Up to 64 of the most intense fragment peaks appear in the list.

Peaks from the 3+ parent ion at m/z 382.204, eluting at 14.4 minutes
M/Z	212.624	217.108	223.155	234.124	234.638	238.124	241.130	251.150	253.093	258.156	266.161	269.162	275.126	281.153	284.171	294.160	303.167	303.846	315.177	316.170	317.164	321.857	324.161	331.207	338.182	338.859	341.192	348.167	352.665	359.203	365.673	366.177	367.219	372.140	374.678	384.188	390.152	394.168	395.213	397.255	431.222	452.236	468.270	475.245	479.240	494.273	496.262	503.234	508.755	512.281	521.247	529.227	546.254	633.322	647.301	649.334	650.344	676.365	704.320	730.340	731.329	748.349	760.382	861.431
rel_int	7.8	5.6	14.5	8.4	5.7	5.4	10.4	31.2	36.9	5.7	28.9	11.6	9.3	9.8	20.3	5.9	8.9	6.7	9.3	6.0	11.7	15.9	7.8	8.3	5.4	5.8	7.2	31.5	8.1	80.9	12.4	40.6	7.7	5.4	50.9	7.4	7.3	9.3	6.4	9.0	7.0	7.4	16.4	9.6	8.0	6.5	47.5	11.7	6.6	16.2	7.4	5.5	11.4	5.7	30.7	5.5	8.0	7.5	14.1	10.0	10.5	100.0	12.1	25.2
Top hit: TTRHHDLHK - 99%
Molecular formula: C48H77N19O14 | Intensity explained: 67% | Bonds covered: 5 of 8 | Organism: Leishmania mexicana | Observed mass: 1143.590 Da
Ion assignments: int. LH-CO (223.155), int. LH (251.150), int. HD (253.093), int. TR (258.156), y2-H2O (266.161), int. HH (275.126), y2 (284.171), y5-H2O^2 (316.170), b5^2 (317.164), a3 (331.207), b3-H2O (341.192), b3 (359.203), b6-H2O^2 (365.673), int. HDL (366.177), b6^2 (374.678), int. HHD (390.152), int. TRH (395.213), y3 (397.255), b7^2 (431.222), a4 (468.270), b4-NH3 (479.240), y4-H2O (494.273), b4 (496.262), int. HHDL (503.234), y4 (512.281), int. RHHD (546.254), b5 (633.322), b6-H2O (730.340), b6 (748.349), b7 (861.431)

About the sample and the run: organism=Leishmania mexicana MHOM/GT/2001/U1103. Conditions of this sample: strain: MHOM/GT/2001/U1103 Cas9 T7; material: flagellar skeletons (axonemes) of promastigotes; genotype: parental (Cas9 T7); extract: detergent- and salt-insoluble flagellar skeleton fraction. Proteins were digested with trypsin. Instrument: Q Exactive, HCD.